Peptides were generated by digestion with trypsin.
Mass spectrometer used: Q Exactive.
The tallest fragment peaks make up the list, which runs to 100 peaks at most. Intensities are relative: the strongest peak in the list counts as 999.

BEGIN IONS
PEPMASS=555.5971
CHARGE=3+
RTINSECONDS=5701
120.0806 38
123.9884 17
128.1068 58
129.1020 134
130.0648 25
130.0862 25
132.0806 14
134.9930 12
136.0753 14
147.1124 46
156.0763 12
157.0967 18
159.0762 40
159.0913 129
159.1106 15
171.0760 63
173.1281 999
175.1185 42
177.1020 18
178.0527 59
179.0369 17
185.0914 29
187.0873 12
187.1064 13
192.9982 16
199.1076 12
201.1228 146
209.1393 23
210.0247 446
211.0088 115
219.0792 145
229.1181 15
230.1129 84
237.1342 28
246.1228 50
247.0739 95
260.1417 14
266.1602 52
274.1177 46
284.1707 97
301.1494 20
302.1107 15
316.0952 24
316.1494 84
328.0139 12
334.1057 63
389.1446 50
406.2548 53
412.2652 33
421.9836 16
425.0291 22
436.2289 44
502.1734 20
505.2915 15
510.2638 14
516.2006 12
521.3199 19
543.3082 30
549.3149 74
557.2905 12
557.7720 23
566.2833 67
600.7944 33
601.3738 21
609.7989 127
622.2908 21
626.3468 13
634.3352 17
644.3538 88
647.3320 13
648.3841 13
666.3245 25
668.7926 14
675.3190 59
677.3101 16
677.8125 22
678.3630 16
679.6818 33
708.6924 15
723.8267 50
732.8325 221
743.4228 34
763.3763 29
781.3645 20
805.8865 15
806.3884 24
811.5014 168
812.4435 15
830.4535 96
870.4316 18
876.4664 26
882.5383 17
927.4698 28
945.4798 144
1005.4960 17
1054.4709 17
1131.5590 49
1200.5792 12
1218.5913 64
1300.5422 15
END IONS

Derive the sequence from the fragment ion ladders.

The precursor at m/z 555.5971 with charge 3+ has a neutral mass of 1663.769 Da.

Reading from the C-terminal end, the y series starts at water plus a proton (19.018):
y1 147.1124: +128.0946 = K
y2 284.1707: +137.0583 = H
y3 412.2652: +128.0945 = K
y4 543.3082: +131.0430 = M
y5 644.3538: +101.0456 = T
y6 743.4228: +99.0690 = V
y7 830.4535: +87.0307 = S
y8 945.4798: +115.0263 = D
y9 1131.5590: +186.0792 = W
y10 1218.5913: +87.0323 = S
Final y -> MH+: 446.19 = a gap of unknown composition

b series, read from the N-terminus, beginning at a proton (1.007):
b2 201.1228: +200.1155 = a gap that fits L/I + S, or T + V (order open)
b3 316.1494: +115.0266 = D

b 316.1494 plus y 1218.5913 differs from the neutral mass plus two protons by 131.04 = M

Reading, N- to C-terminus: [gap 200.1155]DMSWDSVTMKHK (unresolved stretches are given as masses).

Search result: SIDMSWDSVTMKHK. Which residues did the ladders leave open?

- SI: calculated 200.116, observed 200.1155
Peptide mass: 1663.770 Da (calculated).

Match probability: 99%
Ion assignments: 129.10 (y1-H2O), 130.09 (y1-NH3), 147.11 (y1), 159.09 (imm(W)), 159.11 (internal SV-CO), 173.13 (a2), 187.11 (internal SV), 201.12 (b2), 219.08 (internal MS), 229.12 (internal ID), 246.12 (internal SW-CO), 247.07 (internal DM), 260.14 (internal MK), 266.16 (y2-H2O), 274.12 (internal SW), 284.17 (y2), 302.11 (internal WD), 316.10 (internal DMS-H2O), 316.15 (b3), 334.11 (internal DMS), 389.14 (internal SWD), 412.27 (y3), 543.31 (y4), 557.77 (y9-NH3 2+), 566.28 (y9 2+), 600.79 (y10-H2O 2+), 609.80 (y10 2+), 626.35 (y5-H2O), 644.35 (y5), 675.32 (y11 2+), 723.83 (y12-H2O 2+), 732.83 (y12 2+), 743.42 (y6), 812.44 (y7-H2O), 830.45 (y7), 927.47 (y8-H2O), 945.48 (y8), 1131.56 (y9), 1200.58 (y10-H2O), 1218.59 (y10)
Probably mixed in: TGAAPIIDVVR, 2+, precursor 556.33. Ions: 159.08 (b2), 175.12 (y1), 230.11 (b3), 301.15 (b4), 811.50 (y7), 882.54 (y8)